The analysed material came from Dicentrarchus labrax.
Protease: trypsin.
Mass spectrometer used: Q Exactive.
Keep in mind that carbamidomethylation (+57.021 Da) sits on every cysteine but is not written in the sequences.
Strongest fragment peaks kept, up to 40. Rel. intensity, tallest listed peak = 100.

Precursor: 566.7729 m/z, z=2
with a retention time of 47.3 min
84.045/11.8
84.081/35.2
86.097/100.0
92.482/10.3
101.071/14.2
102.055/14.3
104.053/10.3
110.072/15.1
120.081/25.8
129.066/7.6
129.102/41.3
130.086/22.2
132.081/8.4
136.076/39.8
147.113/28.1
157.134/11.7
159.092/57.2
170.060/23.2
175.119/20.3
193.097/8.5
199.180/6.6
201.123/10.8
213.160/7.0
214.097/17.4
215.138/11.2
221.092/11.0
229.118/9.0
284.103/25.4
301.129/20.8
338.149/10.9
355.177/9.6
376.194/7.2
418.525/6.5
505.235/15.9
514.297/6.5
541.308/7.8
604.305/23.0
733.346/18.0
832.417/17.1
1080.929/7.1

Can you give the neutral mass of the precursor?
Using (m/z − 1.00728) × 2, the mass is 1131.531 Da.

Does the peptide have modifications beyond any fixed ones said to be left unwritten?
No.

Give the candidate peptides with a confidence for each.
WNVEVESNR (99%)

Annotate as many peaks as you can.
175.119 [y1+], 376.194 [y3+], 505.235 [y4+], 604.305 [y5+], 733.346 [y6+], 832.417 [y7+], 301.129 [b2+], 284.103 [b2-NH3+], 84.045 [Imm-E-H2O], 102.055 [Imm-E], 159.092 [Imm-W]

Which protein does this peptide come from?
TFIIS N-terminal domain-containing protein (LOC127362773, A0A8P4G9H5), residues 685 to 693.

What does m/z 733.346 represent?
The annotation at m/z 733.346 is y6+, which stands for the last 6 residues (EVESNR), charge 1+.